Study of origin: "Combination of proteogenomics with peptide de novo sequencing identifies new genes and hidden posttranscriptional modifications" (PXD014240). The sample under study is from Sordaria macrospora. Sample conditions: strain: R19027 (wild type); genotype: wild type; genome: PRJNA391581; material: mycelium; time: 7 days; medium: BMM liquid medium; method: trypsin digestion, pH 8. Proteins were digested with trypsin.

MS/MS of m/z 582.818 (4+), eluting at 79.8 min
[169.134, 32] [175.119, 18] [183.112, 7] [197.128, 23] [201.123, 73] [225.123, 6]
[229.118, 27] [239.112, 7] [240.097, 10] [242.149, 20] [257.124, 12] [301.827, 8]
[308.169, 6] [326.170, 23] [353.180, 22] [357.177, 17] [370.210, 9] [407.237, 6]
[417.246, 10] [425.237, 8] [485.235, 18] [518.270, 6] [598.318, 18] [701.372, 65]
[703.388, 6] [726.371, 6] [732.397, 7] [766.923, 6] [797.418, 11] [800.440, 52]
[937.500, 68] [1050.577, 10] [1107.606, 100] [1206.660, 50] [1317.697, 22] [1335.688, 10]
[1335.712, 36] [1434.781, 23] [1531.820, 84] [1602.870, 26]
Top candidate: DLQQLQAPVEVGLHVFHIER (confidence 0.99)
Formula: C105H166N30O30 | Monoisotopic mass: 2327.2386 Da | Intensity explained: 76% | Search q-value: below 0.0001 | Precursor neutral mass: 2327.243 Da | Stretches of unproven order: D1-L2, E10-V11, F16-H17, I18-E19
Ion assignments:
| m/z | ion |
|---|---|
| 169.134 | internal-PV-CO |
| 175.119 | y1 |
| 197.128 | internal-PV |
| 201.123 | a2 |
| 229.118 | b2 |
| 242.149 | internal-LQ |
| 257.124 | internal-QQ |
| 308.169 | internal-GLH |
| 326.170 | internal-PVE |
| 357.177 | b3 |
| 370.210 | internal-LQQ |
| 407.237 | internal-VGLH |
| 417.246 | y3 |
| 425.237 | internal-PVEV |
| 485.235 | b4 |
| 598.318 | b5 |
| 701.372 | y5 |
| 726.371 | b6 |
| 797.418 | b7 |
| 800.440 | y6 |
| 937.500 | y7 |
| 1050.577 | y8 |
| 1107.606 | y9 |
| 1317.697 | y11-H2O |
| 1335.712 | y11 |
| 1434.781 | y12 |
| 1602.870 | y14 |